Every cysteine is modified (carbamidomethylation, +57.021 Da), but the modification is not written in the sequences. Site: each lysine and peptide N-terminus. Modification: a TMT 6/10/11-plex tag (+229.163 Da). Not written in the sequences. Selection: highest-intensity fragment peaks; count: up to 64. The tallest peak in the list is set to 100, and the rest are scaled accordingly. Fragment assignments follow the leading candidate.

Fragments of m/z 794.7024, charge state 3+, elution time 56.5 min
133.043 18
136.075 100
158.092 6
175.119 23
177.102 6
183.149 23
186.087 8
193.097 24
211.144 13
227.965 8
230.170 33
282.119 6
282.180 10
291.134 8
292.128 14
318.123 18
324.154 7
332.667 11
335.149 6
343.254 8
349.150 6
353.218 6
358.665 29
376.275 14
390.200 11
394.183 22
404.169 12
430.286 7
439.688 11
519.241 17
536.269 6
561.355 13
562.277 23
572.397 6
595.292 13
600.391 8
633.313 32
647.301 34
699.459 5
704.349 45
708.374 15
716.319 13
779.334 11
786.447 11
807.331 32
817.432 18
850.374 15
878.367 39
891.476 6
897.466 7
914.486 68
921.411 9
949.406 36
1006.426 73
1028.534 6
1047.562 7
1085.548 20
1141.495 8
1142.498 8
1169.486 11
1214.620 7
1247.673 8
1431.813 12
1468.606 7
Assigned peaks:
y1+ +R: 175.119
y2+ +C: 335.149
y5+ +GGI: 562.277
y6+ +A: 633.313
y7+ +A: 704.349
y8+ +L: 817.432
y9+ +P: 914.486
y10+ +N: 1028.534
y11+ +G: 1085.548
b1+ +C: 390.200
b2+ +E: 519.241
b3+ +Q: 647.301
b4+ +C: 807.331
b5+ +A: 878.367
b6+ +A: 949.406
b7+ +G: 1006.426
b8+ +Y: 1169.486
b11+ +QGN: 1468.606
y1-NH3+: 158.092
y2-NH3+: 318.123
y9-NH3+: 897.466
a4+: 779.334
a5+: 850.374
a6+: 921.411
a8+: 1141.495
internal PL-CO: 183.149
internal QG: 186.087
internal PL: 211.144
internal PLA: 282.180
internal YQ: 292.128
internal GYQ: 349.150
internal PLAA: 353.218
immonium C(cam): 133.043
immonium Y: 136.075
intact tag: 230.170
a8+ isotope: 1142.498
Suggested sequence: CEQCAAGYQGNPLAAGGICR
Assignment confidence: firm, 99%
Runners-up: none
Modified residues: only the fixed ones
Calculated mass: 2381.0878 Da
Error: -1.0 ppm
Matched intensity: 73%
Backbone bonds with an ion: 17 of 19
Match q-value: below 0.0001
Organism: Drosophila melanogaster
Order taken from the database: G16-I18

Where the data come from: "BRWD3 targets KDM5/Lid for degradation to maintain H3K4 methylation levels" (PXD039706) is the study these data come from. Derived from Drosophila melanogaster. Sample conditions: material: embryos; time: 18-24 h after egg laying; extract: anti-HA immunoprecipitation; mixed conditions: BRWD3-HA IP and Oregon-R control IP, 3 replicates each. The protease here was trypsin. Instrument and fragmentation method: Orbitrap Fusion, HCD.